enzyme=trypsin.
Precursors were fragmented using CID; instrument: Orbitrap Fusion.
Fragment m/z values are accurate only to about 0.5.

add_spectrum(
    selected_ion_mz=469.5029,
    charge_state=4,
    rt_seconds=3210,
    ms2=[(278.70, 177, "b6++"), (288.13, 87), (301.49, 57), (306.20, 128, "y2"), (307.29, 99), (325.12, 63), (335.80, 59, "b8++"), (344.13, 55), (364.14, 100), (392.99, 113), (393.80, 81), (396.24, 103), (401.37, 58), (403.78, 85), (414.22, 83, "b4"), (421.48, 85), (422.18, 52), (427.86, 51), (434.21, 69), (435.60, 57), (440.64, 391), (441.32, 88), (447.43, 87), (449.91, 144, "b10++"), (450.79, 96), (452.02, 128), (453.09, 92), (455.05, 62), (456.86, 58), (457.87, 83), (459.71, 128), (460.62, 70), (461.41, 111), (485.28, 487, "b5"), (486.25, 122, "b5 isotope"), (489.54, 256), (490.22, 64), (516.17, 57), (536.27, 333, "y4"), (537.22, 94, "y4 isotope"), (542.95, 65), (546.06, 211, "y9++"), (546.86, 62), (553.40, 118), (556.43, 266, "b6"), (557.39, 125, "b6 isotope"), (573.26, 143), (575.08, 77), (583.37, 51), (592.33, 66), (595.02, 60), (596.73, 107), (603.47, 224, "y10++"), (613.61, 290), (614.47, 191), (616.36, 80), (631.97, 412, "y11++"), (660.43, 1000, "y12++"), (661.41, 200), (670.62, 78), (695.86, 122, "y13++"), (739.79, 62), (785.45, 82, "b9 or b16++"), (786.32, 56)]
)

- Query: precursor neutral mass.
  The expression (m/z − 1.00728) × 4 evaluates to 1873.982 Da.

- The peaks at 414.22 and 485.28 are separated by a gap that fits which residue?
  The spacing of 71.06 matches alanine (A), whose residue mass is 71.04.

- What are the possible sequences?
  {"KALTAAGGDIEKAIDDMR": "99%"}